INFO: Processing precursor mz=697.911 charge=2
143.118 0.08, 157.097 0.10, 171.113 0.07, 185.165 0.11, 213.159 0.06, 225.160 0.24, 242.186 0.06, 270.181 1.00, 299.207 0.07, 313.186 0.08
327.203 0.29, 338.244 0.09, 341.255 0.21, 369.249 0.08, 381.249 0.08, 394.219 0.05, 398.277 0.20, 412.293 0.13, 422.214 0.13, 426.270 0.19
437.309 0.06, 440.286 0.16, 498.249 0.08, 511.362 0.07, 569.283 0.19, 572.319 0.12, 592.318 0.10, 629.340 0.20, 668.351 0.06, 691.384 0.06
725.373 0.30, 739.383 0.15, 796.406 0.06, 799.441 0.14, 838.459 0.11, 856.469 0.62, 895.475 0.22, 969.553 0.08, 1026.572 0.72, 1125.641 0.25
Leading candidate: VGIVGIGGIGHFGVL (prob. 99%)
Modified residues: none
Calculated monoisotopic mass: 1393.8082 Da
Share of listed intensity explained: 63%
Cleavages seen: 8 of 14
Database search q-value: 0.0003
Residues whose order the peaks leave open: V1-G2, G8-I9, H11-L15
Peak annotations:
  572.319 y5
  629.340 y6
  799.441 y8
  856.469 y9
  969.553 y10
  1026.572 y11
  1125.641 y12
  157.097 b2
  270.181 b3
  369.249 b4
  426.270 b5
  213.159 y2-H2O
  242.186 a3
  341.255 a4
  398.277 a5
  143.118 internal GI-CO
  171.113 internal GI
  327.203 internal GIVG

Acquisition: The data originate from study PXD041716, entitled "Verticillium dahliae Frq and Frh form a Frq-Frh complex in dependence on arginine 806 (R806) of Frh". Origin (species): Verticillium dahliae JR2. Cleaved with trypsin. Spectra were acquired on Q Exactive HF. The software merged each recognised isotope cluster into one peak at charge 1.